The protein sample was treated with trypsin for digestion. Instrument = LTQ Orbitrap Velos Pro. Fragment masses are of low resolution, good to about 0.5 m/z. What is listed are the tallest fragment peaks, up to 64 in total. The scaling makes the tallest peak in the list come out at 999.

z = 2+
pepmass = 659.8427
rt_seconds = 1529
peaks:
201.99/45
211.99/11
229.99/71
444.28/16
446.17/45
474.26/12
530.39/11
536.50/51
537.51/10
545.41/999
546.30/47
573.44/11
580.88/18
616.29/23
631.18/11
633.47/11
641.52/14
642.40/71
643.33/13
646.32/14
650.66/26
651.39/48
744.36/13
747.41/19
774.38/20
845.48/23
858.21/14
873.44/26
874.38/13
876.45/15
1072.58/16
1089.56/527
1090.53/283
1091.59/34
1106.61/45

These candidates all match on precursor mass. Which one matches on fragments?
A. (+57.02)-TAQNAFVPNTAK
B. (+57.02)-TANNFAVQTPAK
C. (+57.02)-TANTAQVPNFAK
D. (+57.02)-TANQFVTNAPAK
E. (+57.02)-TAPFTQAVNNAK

Best fit: E
Ion types: b and y; matched: 5 for A, 5 for B, 5 for C, 4 for D and 11 for E.

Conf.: very likely, 85%
Identified fragments:
  201.99 a2
  229.99 b2
  474.26 b4
  536.50 y10-H2O++
  545.41 y5 or y10++
  616.29 y6
  774.38 b7
  873.44 b8
  874.38 b8 13C
  1089.56 y10
  1090.53 y10 13C